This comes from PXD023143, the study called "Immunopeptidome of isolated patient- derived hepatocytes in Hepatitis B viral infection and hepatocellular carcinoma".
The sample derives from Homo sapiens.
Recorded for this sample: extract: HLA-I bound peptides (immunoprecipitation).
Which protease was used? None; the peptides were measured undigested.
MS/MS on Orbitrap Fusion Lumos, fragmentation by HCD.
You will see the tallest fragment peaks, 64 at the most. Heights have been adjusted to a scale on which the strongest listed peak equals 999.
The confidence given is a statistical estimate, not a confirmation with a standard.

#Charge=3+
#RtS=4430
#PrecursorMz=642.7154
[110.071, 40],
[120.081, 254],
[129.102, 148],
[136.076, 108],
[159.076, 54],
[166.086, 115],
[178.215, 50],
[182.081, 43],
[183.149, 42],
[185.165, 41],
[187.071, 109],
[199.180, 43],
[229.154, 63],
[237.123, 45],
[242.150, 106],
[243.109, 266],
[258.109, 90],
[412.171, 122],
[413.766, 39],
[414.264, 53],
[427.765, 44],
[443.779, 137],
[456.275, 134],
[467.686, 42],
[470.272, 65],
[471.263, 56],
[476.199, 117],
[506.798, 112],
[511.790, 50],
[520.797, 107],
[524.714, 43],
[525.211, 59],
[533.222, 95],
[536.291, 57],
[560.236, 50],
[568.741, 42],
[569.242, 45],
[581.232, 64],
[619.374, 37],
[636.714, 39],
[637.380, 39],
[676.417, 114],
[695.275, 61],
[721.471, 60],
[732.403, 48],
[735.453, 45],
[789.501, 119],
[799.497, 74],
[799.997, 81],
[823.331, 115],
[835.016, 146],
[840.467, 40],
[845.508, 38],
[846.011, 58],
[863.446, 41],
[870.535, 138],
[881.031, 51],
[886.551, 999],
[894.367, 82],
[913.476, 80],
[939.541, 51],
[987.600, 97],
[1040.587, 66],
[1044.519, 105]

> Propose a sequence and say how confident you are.
ADAAKRLNVTPLARIVAF (very strong)

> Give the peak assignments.
mz,ion
120.081,immonium F
159.076,a2
166.086,y1
187.071,b2
237.123,y2
258.109,b3
443.779,y8^2
470.272,b9^2
511.790,b10-18^2
520.797,b10^2
636.714,p-18^3
676.417,y6
735.453,y13^2
789.501,y7
799.497,y14^2
799.997,y14^2 M+1
835.016,y15^2
840.467,b8
845.508,b16^2
846.011,b16^2 M+1
870.535,y16^2
881.031,b17^2
886.551,y8
939.541,b9
987.600,y9
1040.587,b10

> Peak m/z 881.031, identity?
For m/z 881.031, the assignment is b17^2: the first 17 residues (ADAAKRLNVTPLARIVA), charge 2+.

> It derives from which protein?
Acetyl-CoA acetyltransferase, mitochondrial (ACAT1, P24752), residues 298 to 315.